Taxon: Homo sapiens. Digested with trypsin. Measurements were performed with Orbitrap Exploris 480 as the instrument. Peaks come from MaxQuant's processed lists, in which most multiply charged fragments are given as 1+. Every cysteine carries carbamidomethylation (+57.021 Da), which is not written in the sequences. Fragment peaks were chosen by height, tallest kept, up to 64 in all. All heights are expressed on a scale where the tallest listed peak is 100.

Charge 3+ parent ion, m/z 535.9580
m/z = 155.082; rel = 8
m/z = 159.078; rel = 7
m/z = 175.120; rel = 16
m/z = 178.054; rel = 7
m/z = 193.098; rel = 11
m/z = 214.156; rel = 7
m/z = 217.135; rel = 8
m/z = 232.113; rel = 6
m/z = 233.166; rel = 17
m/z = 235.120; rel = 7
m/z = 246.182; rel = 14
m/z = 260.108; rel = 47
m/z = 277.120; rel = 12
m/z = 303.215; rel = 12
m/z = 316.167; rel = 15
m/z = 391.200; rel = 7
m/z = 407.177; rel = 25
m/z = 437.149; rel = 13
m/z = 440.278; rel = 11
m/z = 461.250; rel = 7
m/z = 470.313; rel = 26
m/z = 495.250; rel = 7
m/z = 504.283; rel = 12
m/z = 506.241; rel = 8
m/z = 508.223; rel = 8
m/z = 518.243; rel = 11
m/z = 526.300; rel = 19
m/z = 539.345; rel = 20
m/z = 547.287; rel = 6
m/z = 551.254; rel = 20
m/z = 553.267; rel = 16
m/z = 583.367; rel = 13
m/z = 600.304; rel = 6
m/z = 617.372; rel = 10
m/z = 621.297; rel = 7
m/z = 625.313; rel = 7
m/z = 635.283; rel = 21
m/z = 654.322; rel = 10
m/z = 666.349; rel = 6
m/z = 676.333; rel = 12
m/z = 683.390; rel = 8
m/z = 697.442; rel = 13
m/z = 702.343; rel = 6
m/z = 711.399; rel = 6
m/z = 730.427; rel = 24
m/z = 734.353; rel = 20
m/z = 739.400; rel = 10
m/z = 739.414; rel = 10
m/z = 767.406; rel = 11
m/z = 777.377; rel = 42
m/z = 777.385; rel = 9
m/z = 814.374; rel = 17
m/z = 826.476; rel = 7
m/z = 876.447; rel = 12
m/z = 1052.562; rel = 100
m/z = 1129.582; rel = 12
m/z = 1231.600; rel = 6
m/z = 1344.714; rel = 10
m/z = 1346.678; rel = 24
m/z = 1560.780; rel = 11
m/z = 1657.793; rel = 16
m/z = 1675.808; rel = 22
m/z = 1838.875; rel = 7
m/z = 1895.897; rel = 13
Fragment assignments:
mz,ion
175.120,y1 +R
303.215,y2 +K
547.287,y4 +ED
676.333,y5 +E
777.377,y6 +T
876.447,y7 +V
730.427,b7
Proposed sequence: KGVAINFVTEEDKR, probability 99%
Theoretical neutral mass: 1604.8522 Da
Mass error: -0.0 ppm
Matched intensity: 14%
Bonds covered: 6 of 13
Observed mass: 1604.852 Da
Order not shown by the fragments: K1-F7, E11-D12